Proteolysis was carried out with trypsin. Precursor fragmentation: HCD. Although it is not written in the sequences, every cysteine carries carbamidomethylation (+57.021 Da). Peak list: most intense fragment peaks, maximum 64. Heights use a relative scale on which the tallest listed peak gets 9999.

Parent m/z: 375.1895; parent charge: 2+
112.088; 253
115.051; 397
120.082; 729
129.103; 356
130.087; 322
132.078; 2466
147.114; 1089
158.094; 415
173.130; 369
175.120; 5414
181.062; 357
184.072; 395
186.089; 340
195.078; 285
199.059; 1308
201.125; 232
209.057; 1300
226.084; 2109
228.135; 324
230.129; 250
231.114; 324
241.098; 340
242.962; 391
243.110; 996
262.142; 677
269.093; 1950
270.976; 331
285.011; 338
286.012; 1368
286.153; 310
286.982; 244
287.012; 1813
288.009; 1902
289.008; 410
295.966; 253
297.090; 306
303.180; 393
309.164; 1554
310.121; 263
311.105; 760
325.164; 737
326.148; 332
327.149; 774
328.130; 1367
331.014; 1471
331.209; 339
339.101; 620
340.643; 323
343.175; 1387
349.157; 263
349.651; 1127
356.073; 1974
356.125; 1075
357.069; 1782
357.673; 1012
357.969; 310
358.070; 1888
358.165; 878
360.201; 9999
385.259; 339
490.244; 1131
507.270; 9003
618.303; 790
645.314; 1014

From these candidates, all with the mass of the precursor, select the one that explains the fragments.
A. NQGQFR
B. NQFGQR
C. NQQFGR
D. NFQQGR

Candidate B.

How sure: high, 95%
Identified fragments:
mz,ion
112.088,immonium R-NH3
120.082,immonium F
158.094,y1-NH3
175.120,y1
186.089,internal-GQ
226.084,b2-NH3
243.110,b2
286.153,y2-NH3
303.180,y2
343.175,y3-NH3
360.201,y3
490.244,y4-NH3
507.270,y4
618.303,y5-NH3